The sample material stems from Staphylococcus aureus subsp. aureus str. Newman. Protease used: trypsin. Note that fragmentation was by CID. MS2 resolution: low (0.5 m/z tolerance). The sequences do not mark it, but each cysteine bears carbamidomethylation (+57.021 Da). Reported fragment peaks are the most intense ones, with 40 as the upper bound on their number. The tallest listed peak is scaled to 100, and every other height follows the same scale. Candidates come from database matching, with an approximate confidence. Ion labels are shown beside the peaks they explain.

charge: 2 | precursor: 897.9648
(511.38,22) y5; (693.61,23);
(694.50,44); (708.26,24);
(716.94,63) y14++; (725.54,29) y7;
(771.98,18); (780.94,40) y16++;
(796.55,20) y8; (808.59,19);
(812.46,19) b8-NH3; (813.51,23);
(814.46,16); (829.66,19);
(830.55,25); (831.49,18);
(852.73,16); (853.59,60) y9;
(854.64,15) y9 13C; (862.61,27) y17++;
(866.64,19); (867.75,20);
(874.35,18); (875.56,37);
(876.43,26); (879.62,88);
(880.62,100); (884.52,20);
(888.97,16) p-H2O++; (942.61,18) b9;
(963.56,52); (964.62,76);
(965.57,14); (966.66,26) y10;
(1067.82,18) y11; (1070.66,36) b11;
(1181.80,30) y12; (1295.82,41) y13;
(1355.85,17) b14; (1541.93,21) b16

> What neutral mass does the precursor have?
It comes to 1793.915 Da, via (m/z − 1.00728) × 2.

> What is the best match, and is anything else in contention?
AYGAHNNTLGATLAGEVK(+8.01) [confident]

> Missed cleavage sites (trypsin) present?
No.

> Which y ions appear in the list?
y5, y7, y8, y9, y10, y11, y12, y13, y14, y16 and y17.

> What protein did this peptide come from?
Oligopeptidase F (NWMN_0870, A0A0H3KBV6), residues 226 to 243.

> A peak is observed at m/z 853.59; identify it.
Ion y9 is the peak at m/z 853.59: the last 9 residues (GATLAGEVK), charge 1+.